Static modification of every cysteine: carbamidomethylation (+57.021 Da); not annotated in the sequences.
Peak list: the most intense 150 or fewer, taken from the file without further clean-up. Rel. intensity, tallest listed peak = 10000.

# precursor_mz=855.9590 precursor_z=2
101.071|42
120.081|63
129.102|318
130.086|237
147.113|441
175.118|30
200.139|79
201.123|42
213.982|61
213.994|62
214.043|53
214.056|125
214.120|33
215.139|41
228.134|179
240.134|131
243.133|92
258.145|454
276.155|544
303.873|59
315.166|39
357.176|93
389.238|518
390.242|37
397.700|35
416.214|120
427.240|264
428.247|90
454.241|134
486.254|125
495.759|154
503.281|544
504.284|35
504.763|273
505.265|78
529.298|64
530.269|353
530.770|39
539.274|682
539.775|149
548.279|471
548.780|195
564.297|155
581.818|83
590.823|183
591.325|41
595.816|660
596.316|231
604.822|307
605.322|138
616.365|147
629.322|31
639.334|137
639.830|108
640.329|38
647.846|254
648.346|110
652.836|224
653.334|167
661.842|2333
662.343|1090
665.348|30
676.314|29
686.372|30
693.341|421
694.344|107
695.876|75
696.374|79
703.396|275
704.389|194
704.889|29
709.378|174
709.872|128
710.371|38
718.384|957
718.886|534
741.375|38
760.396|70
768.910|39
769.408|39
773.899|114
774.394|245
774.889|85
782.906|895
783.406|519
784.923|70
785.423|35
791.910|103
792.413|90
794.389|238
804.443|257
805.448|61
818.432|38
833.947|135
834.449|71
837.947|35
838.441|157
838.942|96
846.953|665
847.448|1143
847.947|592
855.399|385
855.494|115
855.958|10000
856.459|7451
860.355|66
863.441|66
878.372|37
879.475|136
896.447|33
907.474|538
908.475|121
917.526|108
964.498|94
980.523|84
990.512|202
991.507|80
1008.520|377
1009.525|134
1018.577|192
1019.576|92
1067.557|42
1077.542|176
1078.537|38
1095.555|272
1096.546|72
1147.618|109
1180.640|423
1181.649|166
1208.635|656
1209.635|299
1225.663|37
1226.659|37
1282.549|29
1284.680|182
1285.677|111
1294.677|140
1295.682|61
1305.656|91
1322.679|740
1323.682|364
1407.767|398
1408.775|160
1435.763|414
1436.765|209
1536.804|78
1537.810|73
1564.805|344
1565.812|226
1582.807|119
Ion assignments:
y1	147.113
y2	276.155
y3	389.238
y4	503.281
y5	616.365
y6	703.396
y7	804.443
y8	917.526
y9	1018.577
y10	1147.618
y11	1284.680
y13 2+	784.923
b4	427.240
b5	564.297
b6	693.341
b7	794.389
b7 2+	397.700
b8	907.474
b8 2+	454.241
b9	1008.520
b9 2+	504.763
b10	1095.555
b10 2+	548.279
b11	1208.635
b11 2+	604.822
b12	1322.679
b12 2+	661.842
b13	1435.763
b13 2+	718.384
b14	1564.805
b14 2+	782.906
y1-H2O	129.102
y1-NH3	130.086
y2-H2O	258.145
y4-NH3	486.254
y6-NH3	686.372
b6-NH3	676.314
b9-H2O	990.512
b9-H2O 2+	495.759
b10-H2O	1077.542
b10-H2O 2+	539.274
b11-H2O 2+	595.816
b12-NH3	1305.656
b12-H2O 2+	652.836
b13-H2O 2+	709.378
b14-H2O 2+	773.899
b14-NH3 2+	774.394
a6	665.348
a8	879.475
a9	980.523
a10	1067.557
a11	1180.640
a12	1294.677
a13	1407.767
a14	1536.804
precursor-H2O 2+	846.953
precursor-NH3 2+	847.448
precursor 2+	855.958
internal LN-CO	200.139
internal SL	201.123
internal TL	215.139
internal LN	228.134
internal LE	243.133
internal SLN	315.166
internal NLE	357.176
internal TSLN	416.214
internal SLNL	428.247
Q immonium	101.071
y3 iso1	390.242
y4 iso1	504.284
b9 2+ iso1	505.265
b10-H2O 2+ iso1	539.775
b10 2+ iso1	548.780
b11-H2O 2+ iso1	596.316
b11 2+ iso1	605.322
b12-H2O 2+ iso1	653.334
b12 2+ iso1	662.343
b6 iso1	694.344
b13 2+ iso1	718.886
b14-NH3 2+ iso1	774.889
b14 2+ iso1	783.406
y13 2+ iso1	785.423
y7 iso1	805.448
precursor-NH3 2+ iso1	847.947
precursor 2+ iso1	856.459
b8 iso1	908.475
b9-H2O iso1	991.507
b9 iso1	1009.525
y9 iso1	1019.576
b10-H2O iso1	1078.537
a11 iso1	1181.649
b11 iso1	1209.635
y11 iso1	1285.677
a12 iso1	1295.682
b12 iso1	1323.682
a13 iso1	1408.775
b13 iso1	1436.765
a14 iso1	1537.810
b14 iso1	1565.812
Best match: AAQRHETLTSLNLEK
Probability: 0.99
Elemental formula: C72H123N23O25
Bonds covered: 12 of 14
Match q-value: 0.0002
Protein: Protein FAM162A (FAM162A, Q96A26)
Protein positions: 125-139
Species: Homo sapiens

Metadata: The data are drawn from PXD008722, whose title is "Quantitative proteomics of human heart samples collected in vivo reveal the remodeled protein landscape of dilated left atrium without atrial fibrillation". This one is from Homo sapiens. Sample conditions: material: right atrium biopsy; clinical group: mitral valve regurgitation; fraction: 8. Digestion protease: trypsin. How were the spectra acquired? On Q Exactive, using HCD.